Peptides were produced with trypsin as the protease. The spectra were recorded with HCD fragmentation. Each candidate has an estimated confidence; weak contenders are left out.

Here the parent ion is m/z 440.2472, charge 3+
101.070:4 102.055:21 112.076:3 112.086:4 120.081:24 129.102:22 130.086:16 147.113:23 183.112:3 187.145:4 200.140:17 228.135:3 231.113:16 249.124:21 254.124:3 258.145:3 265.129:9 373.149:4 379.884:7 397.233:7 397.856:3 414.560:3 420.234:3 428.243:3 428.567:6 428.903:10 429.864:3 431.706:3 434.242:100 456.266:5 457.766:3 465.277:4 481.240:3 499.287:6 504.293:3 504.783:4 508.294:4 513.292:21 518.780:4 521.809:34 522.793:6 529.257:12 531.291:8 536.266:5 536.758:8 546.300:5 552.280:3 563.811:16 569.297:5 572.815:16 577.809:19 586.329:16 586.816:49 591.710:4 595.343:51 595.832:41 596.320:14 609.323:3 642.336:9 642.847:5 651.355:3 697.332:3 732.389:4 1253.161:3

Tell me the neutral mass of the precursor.
(m/z − 1.00728) × 3 = 1317.720 Da.

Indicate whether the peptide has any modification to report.
None to report.

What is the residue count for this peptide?
Residues: 10.

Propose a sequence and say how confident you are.
EFNRLIRNEK
Match probability: 99%

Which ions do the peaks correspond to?
102.06 [a1]; 112.09 [Imm-R-NH3]; 120.08 [Imm-F]; 129.10 [y1-H2O]; 130.09 [y1-NH3]; 147.11 [y1]; 249.12 [a2]; 258.15 [y2-H2O]; 265.13 [b4-H2O++]; 373.15 [b3-H2O]; 397.23 [y9+++]; 434.24 [precursor-H2O+++]; 456.27 [b7-H2O++]; 521.81 [y8++]; 529.26 [b4-H2O]; 546.30 [y4]; 577.81 [b9-H2O++]; 586.82 [b9++]; 595.34 [y9++]; 642.34 [b5-H2O]